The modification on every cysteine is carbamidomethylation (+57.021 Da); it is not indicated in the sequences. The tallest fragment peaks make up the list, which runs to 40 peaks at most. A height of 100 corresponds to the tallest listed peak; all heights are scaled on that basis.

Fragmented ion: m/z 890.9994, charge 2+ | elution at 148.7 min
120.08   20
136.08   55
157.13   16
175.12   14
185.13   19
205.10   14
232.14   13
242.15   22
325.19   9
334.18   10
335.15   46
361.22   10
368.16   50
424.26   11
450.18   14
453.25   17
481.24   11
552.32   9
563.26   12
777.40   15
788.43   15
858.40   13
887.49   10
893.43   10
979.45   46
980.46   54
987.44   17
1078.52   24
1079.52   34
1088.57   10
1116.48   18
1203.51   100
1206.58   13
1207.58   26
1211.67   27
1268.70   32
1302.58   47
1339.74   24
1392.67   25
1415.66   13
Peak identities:
175.12,y_1+
232.14,y_2+
788.43,y_8+
887.49,y_9+
1211.67,y_13+
1268.70,y_14+
1339.74,y_15+
185.13,b_2+
325.19,b_4-H2O+
424.26,b_5-H2O+
552.32,b_7-H2O+
157.13,a_2+
Potential peptides:
#1 LAASVAGPGGLVGATLVDGR: 0.90
Modifications: none
Calculated monoisotopic mass: 1779.9843 Da
Share of listed intensity explained: 21%
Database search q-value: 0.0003
Protein match: Ubiquitin carboxyl-terminal hydrolase 24 (USP24, A0A8V0ZQ83)
Location: 675-694
Order not fixed by the main ion series: L1-A2, A3-V5, P8-L11, G13-D18

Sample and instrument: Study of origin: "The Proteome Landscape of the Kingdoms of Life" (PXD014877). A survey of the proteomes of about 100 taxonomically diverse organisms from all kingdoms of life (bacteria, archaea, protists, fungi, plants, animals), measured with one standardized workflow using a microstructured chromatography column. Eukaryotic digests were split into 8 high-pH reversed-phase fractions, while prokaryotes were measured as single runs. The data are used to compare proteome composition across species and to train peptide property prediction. Sample details: organism: Gallus gallus; fraction: high-pH fraction 7. enzyme=trypsin. How were the spectra acquired? On Q Exactive, using HCD.